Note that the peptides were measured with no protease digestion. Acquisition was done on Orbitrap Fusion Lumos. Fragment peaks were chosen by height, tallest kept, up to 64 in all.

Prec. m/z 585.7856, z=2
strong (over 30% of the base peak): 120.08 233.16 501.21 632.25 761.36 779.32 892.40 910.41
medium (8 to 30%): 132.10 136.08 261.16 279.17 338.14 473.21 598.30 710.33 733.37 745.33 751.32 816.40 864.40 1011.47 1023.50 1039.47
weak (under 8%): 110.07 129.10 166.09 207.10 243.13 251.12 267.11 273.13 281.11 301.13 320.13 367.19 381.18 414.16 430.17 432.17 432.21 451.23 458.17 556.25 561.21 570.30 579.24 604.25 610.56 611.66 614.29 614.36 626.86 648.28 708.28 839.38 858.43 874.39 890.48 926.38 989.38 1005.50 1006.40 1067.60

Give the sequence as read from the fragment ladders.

Since the precursor at m/z 585.7856 has charge 2+, its neutral mass is 1169.557 Da.

y series, reading in from the C-terminus, initial value water plus a proton (19.018):
y1 132.10: +113.08 = L/I
y2 279.17: +147.07 = F
y(n) 710.33: +431.16 = a gap, left open
y(n) 839.38: +129.05 = E
y(n) 910.41: +71.03 = A
y(n) 1023.50: +113.09 = L/I
Mass difference, last y ion to MH+: 147.06 = F

b series, reading in from the N-terminus, initial value a proton (1.007):
b2 261.16: +260.15 = a gap that fits F + L/I (order open)
b(n) 598.30: +337.14 = a gap, left open
b(n) 761.36: +163.06 = Y
b(n) 892.40: +131.04 = M
b(n) 1039.47: +147.07 = F
Step from the last b ion to MH+ less water: 113.08 = L/I

The complement of y 710.33 lies 137.06 from b 598.30: H

The matching peptide is FIAEHYMFL; 1169.558 Da is its calculated mass. Note that the steps do not separate L from I.

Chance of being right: 99%
Fragment annotation: 110.07 -> immonium H, 120.08 -> immonium F, 132.10 -> y1, 136.08 -> immonium Y, 233.16 -> a2, 261.16 -> b2, 267.11 -> EH internal, 273.13 -> HY-CO internal, 279.17 -> y2, 301.13 -> HY internal, 320.13 -> AEH-H2O internal, 338.14 -> AEH internal, 381.18 -> b6^2, 430.17 -> EHY internal, 432.17 -> HYM internal, 451.23 -> IAEH internal, 501.21 -> AEHY internal, 561.21 -> EHYM internal, 570.30 -> a5, 579.24 -> HYMF internal, 598.30 -> b5, 710.33 -> y5, 733.37 -> a6, 761.36 -> b6, 839.38 -> y6, 864.40 -> a7, 874.39 -> b7-H2O, 892.40 -> b7, 910.41 -> y7, 1011.47 -> a8, 1023.50 -> y8, 1039.47 -> b8